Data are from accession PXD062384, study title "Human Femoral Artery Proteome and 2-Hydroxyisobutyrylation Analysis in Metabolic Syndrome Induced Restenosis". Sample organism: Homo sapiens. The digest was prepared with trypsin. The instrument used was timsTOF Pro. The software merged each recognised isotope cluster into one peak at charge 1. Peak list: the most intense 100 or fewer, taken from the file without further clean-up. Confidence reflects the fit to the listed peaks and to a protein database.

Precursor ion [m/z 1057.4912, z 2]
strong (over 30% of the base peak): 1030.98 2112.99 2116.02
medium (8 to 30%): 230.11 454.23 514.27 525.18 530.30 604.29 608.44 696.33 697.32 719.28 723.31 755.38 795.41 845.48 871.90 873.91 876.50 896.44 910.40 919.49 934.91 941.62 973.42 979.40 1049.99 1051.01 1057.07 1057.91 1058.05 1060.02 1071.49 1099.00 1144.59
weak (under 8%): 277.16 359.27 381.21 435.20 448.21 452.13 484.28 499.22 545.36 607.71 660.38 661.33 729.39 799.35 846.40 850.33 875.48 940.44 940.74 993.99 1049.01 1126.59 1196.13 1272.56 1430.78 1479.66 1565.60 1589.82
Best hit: YC[Carbamidomethyl]GSGPPEEVYSAGDSVLVK, strong, 90%
Molecular formula: C92H140N22O33S | Calculated monoisotopic mass: 2112.9674 Da | Explained intensity: 8% | Bonds covered: 6 of 19 | Source protein: Bone morphogenetic protein 1 (BMP1, P13497) | Position in protein: 938-957 | Species: Homo sapiens | Observed mass: 2112.968 Da
Assignments:
ion	m/z
y3	359.27
y5	545.36
y6	660.38
y9	875.48
y15	1589.82
y15^2+	795.41
b5	525.18
b7	719.28